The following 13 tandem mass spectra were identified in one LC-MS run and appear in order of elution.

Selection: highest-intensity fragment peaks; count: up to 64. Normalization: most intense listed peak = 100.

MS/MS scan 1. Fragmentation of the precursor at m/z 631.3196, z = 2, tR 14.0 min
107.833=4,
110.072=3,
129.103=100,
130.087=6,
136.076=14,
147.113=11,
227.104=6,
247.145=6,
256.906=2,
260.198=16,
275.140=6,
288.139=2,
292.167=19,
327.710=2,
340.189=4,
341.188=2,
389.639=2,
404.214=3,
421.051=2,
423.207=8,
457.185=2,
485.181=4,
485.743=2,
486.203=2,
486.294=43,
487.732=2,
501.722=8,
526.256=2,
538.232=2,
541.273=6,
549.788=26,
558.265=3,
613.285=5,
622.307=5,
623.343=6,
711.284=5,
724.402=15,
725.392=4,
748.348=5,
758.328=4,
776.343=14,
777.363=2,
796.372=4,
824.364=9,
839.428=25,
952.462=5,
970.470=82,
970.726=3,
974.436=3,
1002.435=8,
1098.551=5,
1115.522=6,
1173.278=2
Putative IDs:
- YKMDTHPEIK [0.99]
Molecular formula: C56H88N14O17S | Precursor mass error: +5.9 ppm | Intensity explained: 85% | Stretches of unproven order: T5-H6, P7-E8
Identified fragments: y1-H2O (129.103) | y8 (970.470) | y4 (486.294) | y9²⁺ (549.788) | y7 (839.428) | b2 (292.167) | y2 (260.198) | y6 (724.402) | b6 (776.343) | Y immonium (136.076) | y1 (147.113) | b3 (423.207) | b8²⁺ (501.722) | b8 (1002.435) | y9-NH3²⁺ (541.273) | b2-NH3 (275.140) | b9 (1115.522) | int. PE (227.104) | y1-NH3 (130.087) | prec-H2O²⁺ (622.307) | a6 (748.348) | y8-H2O (952.462) | int. MDTH (485.181) | b6-H2O (758.328) | int. PEI (340.189) | a8 (974.436) | b9²⁺ (558.265) | H immonium (110.072) | y8²⁺ (485.743) | b4 (538.232)

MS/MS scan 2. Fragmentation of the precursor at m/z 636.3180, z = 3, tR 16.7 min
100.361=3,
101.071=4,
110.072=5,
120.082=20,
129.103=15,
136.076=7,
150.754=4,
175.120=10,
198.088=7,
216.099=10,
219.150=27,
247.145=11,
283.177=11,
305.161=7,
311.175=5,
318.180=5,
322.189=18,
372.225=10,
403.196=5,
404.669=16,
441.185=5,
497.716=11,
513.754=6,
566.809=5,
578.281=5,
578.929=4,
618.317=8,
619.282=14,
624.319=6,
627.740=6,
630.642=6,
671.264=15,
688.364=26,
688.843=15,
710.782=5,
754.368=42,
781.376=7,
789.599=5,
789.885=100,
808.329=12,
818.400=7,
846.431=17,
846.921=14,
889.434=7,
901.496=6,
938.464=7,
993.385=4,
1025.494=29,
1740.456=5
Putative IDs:
- GGTIAMEDEKLSQESRR [0.90]
Molecular formula: C76H131N25O30S | Precursor mass error: +5.6 ppm | Intensity explained: 39% | Stretches of unproven order: G1-T3, E9-R16
Identified fragments: y13²⁺ (789.885) | y12²⁺ (754.368) | y14²⁺ (846.431) | y11²⁺ (688.843) | y1 (175.120) | b3 (216.099) | y13-NH3²⁺ (781.376) | b3-H2O (198.088) | prec-NH3³⁺ (630.642) | y10²⁺ (624.319) | b4-H2O (311.175) | y9²⁺ (566.809) | Q immonium (101.071)

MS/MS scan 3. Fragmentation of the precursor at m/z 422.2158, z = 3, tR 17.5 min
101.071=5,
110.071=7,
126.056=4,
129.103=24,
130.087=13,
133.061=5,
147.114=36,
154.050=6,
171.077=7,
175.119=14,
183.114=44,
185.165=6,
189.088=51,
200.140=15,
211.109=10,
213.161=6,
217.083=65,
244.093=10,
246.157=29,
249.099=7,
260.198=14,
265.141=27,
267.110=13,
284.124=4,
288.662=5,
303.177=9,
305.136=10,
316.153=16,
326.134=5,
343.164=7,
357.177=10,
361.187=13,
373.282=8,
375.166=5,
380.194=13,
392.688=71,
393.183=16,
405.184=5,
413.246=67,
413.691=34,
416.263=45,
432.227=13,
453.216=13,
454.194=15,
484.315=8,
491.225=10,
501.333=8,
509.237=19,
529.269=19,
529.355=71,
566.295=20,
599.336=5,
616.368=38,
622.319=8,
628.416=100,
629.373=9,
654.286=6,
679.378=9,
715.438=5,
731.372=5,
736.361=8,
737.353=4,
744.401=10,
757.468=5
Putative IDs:
- EHLEINPADAR [0.99]
Molecular formula: C53H85N17O19 | Precursor mass error: +3.8 ppm | Intensity explained: 16% | Stretches of unproven order: E1-H2, P7-A8
Identified fragments: y2 (246.157) | y5²⁺ (265.141) | b4 (509.237) | y5 (529.269) | y1 (175.119) | y3 (361.187) | b2 (267.110) | b3 (380.194) | b4-H2O (491.225) | b6 (736.361) | b5 (622.319) | H immonium (110.071) | b2-H2O (249.099)

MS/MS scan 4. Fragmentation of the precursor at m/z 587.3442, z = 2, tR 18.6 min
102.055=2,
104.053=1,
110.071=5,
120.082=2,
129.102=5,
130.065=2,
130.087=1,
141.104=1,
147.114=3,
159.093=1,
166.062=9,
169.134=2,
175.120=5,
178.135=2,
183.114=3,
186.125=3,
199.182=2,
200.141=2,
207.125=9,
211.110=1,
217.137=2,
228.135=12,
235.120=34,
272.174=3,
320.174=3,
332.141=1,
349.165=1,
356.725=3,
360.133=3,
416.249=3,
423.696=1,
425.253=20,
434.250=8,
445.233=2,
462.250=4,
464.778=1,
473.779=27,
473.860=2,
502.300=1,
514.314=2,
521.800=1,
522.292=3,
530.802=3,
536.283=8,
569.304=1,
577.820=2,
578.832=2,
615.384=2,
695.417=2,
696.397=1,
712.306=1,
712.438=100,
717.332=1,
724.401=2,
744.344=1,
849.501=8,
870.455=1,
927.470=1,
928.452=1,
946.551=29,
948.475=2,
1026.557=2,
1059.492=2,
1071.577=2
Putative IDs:
- INPHPLEVVR [0.99]
Molecular formula: C53H88N16O14 | Precursor mass error: +6.2 ppm | Intensity explained: 77% | Stretches of unproven order: E7-V9
Identified fragments: y6 (712.438) | int. PH (235.120) | y8 (946.551) | y8²⁺ (473.779) | y7²⁺ (425.253) | b2 (228.135) | int. PH-CO (207.125) | y7 (849.501) | a4 (434.250) | H immonium (110.071) | y1 (175.120) | b4 (462.250) | y7-H2O²⁺ (416.249) | y9²⁺ (530.802) | y6²⁺ (356.725) | y9-NH3²⁺ (522.292) | y5 (615.384) | E immonium (102.055) | a2 (200.141) | y6-NH3 (695.417) | prec-NH3²⁺ (578.832) | b2-NH3 (211.110) | y8-H2O²⁺ (464.778) | y9-H2O²⁺ (521.800) | y4 (502.300) | int. NPH (349.165)

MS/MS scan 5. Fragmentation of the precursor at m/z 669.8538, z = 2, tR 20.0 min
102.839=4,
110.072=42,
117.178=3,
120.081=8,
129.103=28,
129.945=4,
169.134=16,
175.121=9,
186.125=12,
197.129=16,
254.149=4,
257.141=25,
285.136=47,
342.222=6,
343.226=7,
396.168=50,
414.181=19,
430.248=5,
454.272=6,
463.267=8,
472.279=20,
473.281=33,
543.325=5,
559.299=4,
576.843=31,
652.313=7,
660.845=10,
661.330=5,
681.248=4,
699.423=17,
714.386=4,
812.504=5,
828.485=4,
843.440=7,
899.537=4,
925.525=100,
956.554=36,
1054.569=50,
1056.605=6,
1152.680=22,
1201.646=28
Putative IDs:
- HFEPGVLAQANR [0.90]
Molecular formula: C59H91N19O17 | Precursor mass error: +6.7 ppm | Intensity explained: 56% | Stretches of unproven order: G5-L7, A8-N11
Identified fragments: y9 (925.525) | b3-H2O (396.168) | y10 (1054.569) | b2 (285.136) | H immonium (110.072) | y11 (1201.646) | a2 (257.141) | b3 (414.181) | prec-H2O²⁺ (660.845) | y1 (175.121) | F immonium (120.081) | y9²⁺ (463.267) | y8 (828.485) | y5 (559.299)

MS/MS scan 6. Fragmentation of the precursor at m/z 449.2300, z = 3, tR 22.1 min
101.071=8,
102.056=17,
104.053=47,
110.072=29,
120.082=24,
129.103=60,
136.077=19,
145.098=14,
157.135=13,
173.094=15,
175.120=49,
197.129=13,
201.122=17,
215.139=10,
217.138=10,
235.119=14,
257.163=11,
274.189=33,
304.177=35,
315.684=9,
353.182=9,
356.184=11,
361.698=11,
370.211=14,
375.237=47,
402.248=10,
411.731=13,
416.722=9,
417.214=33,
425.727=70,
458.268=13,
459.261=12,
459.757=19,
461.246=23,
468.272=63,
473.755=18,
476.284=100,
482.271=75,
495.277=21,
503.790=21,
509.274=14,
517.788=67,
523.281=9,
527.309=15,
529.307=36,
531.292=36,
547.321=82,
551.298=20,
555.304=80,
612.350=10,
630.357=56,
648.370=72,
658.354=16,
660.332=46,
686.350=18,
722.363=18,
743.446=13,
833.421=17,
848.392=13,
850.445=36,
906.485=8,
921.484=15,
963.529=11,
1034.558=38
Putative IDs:
- RFPPGMEEQVR [0.99]
Molecular formula: C58H92N18O17S | Precursor mass error: +5.4 ppm | Intensity explained: 27% | Stretches of unproven order: R1-F2
Identified fragments: b5 (555.304) | y1 (175.120) | M immonium (104.053) | y5 (660.332) | y4 (531.292) | b2 (304.177) | y2 (274.189) | F immonium (120.082) | b6 (686.350) | b3²⁺ (201.122) | E immonium (102.056) | a6 (658.354) | a5 (527.309) | y7 (848.392) | y2-NH3 (257.163) | y3 (402.248) | Q immonium (101.071)
Probably mixed in: KILHDDQLAITATTVR (4+), giving y3 (375.237) | y4 (476.284) | y5 (547.321) | y6 (648.370) | b7 (850.445) | b8 (963.529)

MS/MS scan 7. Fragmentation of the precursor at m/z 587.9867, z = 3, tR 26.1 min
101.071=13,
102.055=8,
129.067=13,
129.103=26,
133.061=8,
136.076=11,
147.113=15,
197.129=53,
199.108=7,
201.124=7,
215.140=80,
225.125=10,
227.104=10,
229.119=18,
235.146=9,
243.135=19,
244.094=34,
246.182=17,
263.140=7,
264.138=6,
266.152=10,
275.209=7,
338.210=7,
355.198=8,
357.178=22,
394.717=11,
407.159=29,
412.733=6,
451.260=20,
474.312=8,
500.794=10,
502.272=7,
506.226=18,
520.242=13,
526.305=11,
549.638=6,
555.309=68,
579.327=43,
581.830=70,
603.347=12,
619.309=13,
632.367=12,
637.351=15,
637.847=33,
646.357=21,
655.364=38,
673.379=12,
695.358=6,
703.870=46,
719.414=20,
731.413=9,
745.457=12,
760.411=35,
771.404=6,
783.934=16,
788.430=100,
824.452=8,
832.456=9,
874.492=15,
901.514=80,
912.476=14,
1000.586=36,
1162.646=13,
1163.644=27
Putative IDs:
- EILDQYVIGQEQAKK [0.99]
Molecular formula: C78H128N20O26 | Precursor mass error: +4.2 ppm | Intensity explained: 60% | Stretches of unproven order: E1-I2, E11-A13
Identified fragments: y7 (788.430) | a2 (215.140) | y8 (901.514) | y12²⁺ (703.870) | y9 (1000.586) | y13²⁺ (760.411) | int. DQ (244.094) | y11-NH3²⁺ (637.847) | int. DQY (407.159) | y10 (1163.644) | y1-H2O (129.103) | int. LDQ (357.178) | y11²⁺ (646.357) | y8²⁺ (451.260) | b2 (243.135) | int. LD (229.119) | int. DQYV (506.226) | y11-H2O²⁺ (637.351) | y1 (147.113) | Q immonium (101.071) | int. LDQY (520.242) | y5 (603.347) | Y immonium (136.076) | y7²⁺ (394.717) | y9²⁺ (500.794) | b2-H2O (225.125) | y6 (731.413) | int. YV-CO (235.146) | a1 (102.055) | int. LD-CO (201.124) | b3-H2O (338.210) | int. YV (263.140) | y2 (275.209) | y7-NH3 (771.404) | y12-NH3²⁺ (695.358)

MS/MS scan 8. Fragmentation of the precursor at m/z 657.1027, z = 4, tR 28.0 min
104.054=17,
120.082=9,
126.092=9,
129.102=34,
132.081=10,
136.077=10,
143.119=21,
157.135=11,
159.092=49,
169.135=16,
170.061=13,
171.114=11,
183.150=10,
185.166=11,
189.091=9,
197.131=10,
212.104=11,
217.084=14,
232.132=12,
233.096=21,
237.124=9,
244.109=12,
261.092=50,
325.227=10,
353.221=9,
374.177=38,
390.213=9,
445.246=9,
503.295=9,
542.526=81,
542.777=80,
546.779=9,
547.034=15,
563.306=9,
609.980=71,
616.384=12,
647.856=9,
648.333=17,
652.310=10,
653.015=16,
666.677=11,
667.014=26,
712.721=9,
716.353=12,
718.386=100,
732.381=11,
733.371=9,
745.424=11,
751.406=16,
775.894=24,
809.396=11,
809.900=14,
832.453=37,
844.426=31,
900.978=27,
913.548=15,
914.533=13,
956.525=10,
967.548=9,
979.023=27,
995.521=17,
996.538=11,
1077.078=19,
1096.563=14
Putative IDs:
- MELVPVGVIHSPYRVPGEAPHQGR [0.90]
Molecular formula: C117H185N35O32S | Precursor mass error: +6.5 ppm | Intensity explained: 34% | Stretches of unproven order: M1-E2, P5-V6, G7-V8, P12-R24
Identified fragments: y20³⁺ (718.386) | b2 (261.092) | b3 (374.177) | y15²⁺ (844.426) | y18²⁺ (979.023) | y16²⁺ (900.978) | y14²⁺ (775.894) | a2 (233.096) | y20²⁺ (1077.078) | y6-NH3 (648.333) | M immonium (104.054) | y18³⁺ (653.015) | y21³⁺ (751.406) | y13²⁺ (732.381) | Y immonium (136.077) | int. VPVG (353.221)
Probably mixed in: SETYSELLSAGR (2+), giving b2 (217.084) | y4 (390.213) | y5 (503.295) | y6 (616.384) | y7 (745.424) | y8 (832.453) | y9 (995.521) | y10 (1096.563)

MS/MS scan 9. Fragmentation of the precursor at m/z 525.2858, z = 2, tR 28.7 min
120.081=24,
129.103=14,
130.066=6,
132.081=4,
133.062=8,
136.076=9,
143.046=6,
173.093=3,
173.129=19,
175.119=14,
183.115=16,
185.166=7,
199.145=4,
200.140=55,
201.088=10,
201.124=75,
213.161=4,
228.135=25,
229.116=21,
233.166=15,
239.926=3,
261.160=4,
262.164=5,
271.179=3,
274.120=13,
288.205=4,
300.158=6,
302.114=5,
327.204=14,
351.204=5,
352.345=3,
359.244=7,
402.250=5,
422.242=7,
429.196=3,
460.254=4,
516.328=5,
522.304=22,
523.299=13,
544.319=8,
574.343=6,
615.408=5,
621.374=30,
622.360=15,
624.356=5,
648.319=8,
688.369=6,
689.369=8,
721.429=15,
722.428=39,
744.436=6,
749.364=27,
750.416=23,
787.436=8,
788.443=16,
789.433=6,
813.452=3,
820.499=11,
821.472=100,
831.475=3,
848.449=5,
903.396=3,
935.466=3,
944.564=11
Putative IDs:
- DIAEVYAIR [0.99]
Molecular formula: C47H76N12O15 | Precursor mass error: +1.7 ppm | Intensity explained: 26% | Stretches of unproven order: D1-I2
Identified fragments: a2 (201.124) | y5 (621.374) | y6 (750.416) | y4 (522.304) | b2 (229.116) | y1 (175.119) | Y immonium (136.076) | y3 (359.244) | b3 (300.158) | y2 (288.205) | b4 (429.196) | y2-NH3 (271.179)

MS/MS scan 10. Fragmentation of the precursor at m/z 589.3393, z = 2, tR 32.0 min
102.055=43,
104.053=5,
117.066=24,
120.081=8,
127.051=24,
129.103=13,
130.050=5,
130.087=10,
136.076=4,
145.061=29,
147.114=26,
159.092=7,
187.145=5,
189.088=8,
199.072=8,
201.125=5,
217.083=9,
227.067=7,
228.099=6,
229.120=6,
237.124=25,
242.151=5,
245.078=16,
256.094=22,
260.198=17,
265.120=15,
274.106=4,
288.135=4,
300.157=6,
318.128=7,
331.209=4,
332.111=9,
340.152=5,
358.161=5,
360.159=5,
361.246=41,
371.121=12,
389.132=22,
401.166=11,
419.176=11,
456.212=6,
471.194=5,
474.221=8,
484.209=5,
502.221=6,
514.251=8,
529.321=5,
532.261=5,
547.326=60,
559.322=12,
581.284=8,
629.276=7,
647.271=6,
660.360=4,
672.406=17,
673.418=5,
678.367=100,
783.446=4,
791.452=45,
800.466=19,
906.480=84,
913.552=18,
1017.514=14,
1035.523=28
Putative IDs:
- TYLQIVEGVR [0.90]
Molecular formula: C53H88N14O16 | Precursor mass error: +11.7 ppm | Intensity explained: 16% | Stretches of unproven order: T1-Y2, V6-E7, G8-R10
Identified fragments: E immonium (102.055) | a2 (237.124) | y7 (800.466) | y8 (913.552) | y6 (672.406) | b2 (265.120) | y5 (559.322) | y7-NH3 (783.446) | y3 (331.209) | Y immonium (136.076)
Probably mixed in: GSEDIMWTIK (2+), giving b2 (145.061) | y1 (147.114) | y2 (260.198) | b3 (274.106) | y3 (361.246) | b4 (389.132) | y4 (547.326) | y5 (678.367) | y6 (791.452) | y7 (906.480) | y8 (1035.523)

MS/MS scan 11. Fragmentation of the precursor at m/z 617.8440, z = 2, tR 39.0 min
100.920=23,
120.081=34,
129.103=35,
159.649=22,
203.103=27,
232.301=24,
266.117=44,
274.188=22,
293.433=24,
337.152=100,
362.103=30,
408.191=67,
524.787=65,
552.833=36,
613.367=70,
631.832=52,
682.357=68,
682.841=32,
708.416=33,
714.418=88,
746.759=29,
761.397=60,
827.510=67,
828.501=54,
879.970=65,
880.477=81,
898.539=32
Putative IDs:
- (pyro)-QGPAALTPDLLR [0.90]
Molecular formula: C55H91N15O17 | Precursor mass error: +1.4 ppm | Intensity explained: 36% | Stretches of unproven order: Q1-P3, P8-R12
Identified fragments: b4 (337.152) | y6 (714.418) | y5 (613.367) | y7 (827.510) | b5 (408.191) | b3 (266.117) | y8 (898.539)

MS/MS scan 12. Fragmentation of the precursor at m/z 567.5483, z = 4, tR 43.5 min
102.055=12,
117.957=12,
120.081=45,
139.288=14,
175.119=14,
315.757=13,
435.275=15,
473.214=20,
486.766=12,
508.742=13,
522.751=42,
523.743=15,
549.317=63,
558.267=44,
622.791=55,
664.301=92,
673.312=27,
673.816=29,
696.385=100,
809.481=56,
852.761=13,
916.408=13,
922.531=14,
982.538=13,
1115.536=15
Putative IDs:
- VALGHHADDQAETILFNFLR [0.90]
Molecular formula: C102H155N29O30 | Precursor mass error: +6.4 ppm | Intensity explained: 80% | Stretches of unproven order: V1-Q10, F18-L19
Identified fragments: y5 (696.385) | b13-H2O²⁺ (664.301) | y4 (549.317) | y6 (809.481) | b12²⁺ (622.791) | F immonium (120.081) | b11²⁺ (558.267) | b10²⁺ (522.751) | b13²⁺+i (673.816) | b13²⁺ (673.312) | b11 (1115.536) | y3 (435.275) | y1 (175.119) | E immonium (102.055)

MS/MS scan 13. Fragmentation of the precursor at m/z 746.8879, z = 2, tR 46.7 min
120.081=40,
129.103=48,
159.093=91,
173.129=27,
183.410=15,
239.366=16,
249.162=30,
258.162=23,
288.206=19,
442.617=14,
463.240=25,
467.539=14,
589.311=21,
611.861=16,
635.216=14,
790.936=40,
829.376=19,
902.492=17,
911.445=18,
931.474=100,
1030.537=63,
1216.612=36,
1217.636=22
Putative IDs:
- IYWVGGIDWDLR [0.90]
Molecular formula: C72H101N17O18 | Precursor mass error: +6.8 ppm | Intensity explained: 53% | Stretches of unproven order: I1-Y2, G5-D8, W9-D10, L11-R12
Identified fragments: y8 (931.474) | W immonium (159.093) | y9 (1030.537) | y10 (1216.612) | a2 (249.162) | b3 (463.240) | y4 (589.311) | y2 (288.206)

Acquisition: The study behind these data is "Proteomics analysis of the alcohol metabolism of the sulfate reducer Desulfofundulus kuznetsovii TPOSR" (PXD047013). The analysed material came from Desulfofundulus sp. TPOSR. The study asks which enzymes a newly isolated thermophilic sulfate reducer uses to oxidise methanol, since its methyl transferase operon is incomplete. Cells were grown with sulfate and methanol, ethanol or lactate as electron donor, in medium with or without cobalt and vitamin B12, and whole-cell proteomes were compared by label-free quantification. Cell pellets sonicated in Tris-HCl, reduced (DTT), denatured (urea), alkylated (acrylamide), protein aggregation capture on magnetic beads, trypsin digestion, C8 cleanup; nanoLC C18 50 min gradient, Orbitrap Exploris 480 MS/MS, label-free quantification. Recorded for this sample: strain: TPOSR (DSM 110707); genome: GCF_011393055.1; material: cells; treatment: lactate (20 mM) as electron donor; time: mid-exponential phase. The protease used was trypsin. Which instrument and fragmentation? Orbitrap Exploris 480 and HCD.